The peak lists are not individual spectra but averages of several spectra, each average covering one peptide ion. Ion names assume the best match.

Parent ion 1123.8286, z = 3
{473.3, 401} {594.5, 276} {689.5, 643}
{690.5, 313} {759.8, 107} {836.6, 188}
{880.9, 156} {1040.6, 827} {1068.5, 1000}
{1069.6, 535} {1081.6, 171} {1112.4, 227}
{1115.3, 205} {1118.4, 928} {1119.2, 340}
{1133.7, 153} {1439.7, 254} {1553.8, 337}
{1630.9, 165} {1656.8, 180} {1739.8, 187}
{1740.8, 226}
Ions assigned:
* 473.3 = y4
* 594.5 = y10 2+
* 689.5 = y6
* 690.5 = y6 13C
* 1040.6 = y9
* 1068.5 = b9
* 1069.6 = b9 13C
* 1553.8 = b14
* 1630.9 = y15
* 1739.8 = b16
* 1740.8 = b16 13C
Leading candidate: RTMEQFAGFPASDDGEGPSSDFHVDSEGLQR
Confidence: 60%

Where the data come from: Source organism: Zea mays. Precursor fragmentation: HCD. Low-resolution MS/MS; allow 0.5 m/z on fragment masses.